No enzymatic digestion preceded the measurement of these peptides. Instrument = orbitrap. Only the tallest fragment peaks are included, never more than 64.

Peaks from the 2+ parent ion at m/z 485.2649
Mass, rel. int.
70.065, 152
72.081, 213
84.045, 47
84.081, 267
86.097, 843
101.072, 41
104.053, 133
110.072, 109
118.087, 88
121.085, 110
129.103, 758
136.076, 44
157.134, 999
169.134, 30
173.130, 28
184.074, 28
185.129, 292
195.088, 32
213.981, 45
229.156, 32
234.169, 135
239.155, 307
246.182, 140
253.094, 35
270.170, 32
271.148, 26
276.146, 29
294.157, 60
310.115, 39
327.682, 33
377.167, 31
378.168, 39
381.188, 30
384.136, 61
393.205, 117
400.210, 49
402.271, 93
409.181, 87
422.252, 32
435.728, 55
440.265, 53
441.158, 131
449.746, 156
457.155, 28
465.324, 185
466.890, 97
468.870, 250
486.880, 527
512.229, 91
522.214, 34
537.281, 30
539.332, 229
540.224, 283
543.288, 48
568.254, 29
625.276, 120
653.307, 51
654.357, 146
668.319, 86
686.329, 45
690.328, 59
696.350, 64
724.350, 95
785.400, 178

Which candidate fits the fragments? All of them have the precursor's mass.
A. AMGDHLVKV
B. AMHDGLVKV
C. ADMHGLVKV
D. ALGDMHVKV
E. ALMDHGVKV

Best fit: E
Compare the matched b and y ions: 5 for A, 5 for B, 5 for C, 8 for D and 14 for E.

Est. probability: 0.99
Matched peaks:
m/z 72.081: Imm-V
m/z 84.081: Imm-K-NH3
m/z 86.097: Imm-L/I
m/z 104.053: Imm-M
m/z 110.072: Imm-H
m/z 118.087: y1
m/z 157.134: a2
m/z 185.129: b2
m/z 195.088: internal HG
m/z 229.156: y2-NH3
m/z 246.182: y2
m/z 253.094: internal DH
m/z 270.170: y5++
m/z 294.157: internal HGV
m/z 310.115: internal DHG
m/z 327.682: y6++
m/z 384.136: internal MDH
m/z 393.205: y7++
m/z 402.271: y4
m/z 422.252: internal HGVK
m/z 441.158: internal MDHG
m/z 449.746: y8++
m/z 539.332: y5
m/z 568.254: b5
m/z 625.276: b6
m/z 654.357: y6
m/z 696.350: a7
m/z 724.350: b7
m/z 785.400: y7